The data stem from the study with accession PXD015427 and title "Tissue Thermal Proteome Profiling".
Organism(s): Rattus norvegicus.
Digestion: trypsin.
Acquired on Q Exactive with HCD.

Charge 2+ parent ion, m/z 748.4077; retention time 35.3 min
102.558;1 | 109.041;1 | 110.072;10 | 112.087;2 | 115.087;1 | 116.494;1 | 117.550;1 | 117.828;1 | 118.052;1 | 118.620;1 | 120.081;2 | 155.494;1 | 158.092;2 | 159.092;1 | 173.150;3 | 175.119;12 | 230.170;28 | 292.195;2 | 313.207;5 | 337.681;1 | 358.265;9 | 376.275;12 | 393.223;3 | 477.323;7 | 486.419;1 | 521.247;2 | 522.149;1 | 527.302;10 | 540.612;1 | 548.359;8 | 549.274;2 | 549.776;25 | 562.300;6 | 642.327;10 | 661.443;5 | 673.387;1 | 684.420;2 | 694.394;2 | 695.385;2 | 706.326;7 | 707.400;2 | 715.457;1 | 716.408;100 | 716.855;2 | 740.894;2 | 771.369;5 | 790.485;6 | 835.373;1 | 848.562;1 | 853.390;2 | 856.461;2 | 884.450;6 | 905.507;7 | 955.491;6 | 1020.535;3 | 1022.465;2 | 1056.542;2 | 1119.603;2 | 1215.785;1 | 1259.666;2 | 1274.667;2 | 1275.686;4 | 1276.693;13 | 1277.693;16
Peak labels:
y1 +K[TMT6plex] 376.28
y2 +T 477.32
y3 +A 548.36
y4 +L 661.44
y5 +E 790.49
y6 +D 905.51
y7 +D 1020.54
y8 +V 1119.60
b4 706.33
b5 +E 835.37
y1-H2O 358.27
b3-CH4SO 527.30
b4-CH4SO 642.33
b5-CH4SO 771.37
b6-CH4SO 884.45
b7-CH4SO 955.49
b8-CH4SO 1056.54
p-CH4SO 2+ 716.41
tag ion 230.17
Sequences that fit:
#1 [TMT6plex]-M[Oxidation]VDDELATK[TMT6plex] (high)
Modified residues: a TMT 6/10/11-plex tag on the N-terminus, oxidation on M1 and a TMT 6/10/11-plex tag on K9
Chemical formula: C58[13C]8H112N12[15N]2O22S
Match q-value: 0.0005
Protein: Ac1164 (Pdhx, Q7TQ85)
Protein positions: 515-523
Measured neutral mass: 1494.801 Da
Order taken from the database: none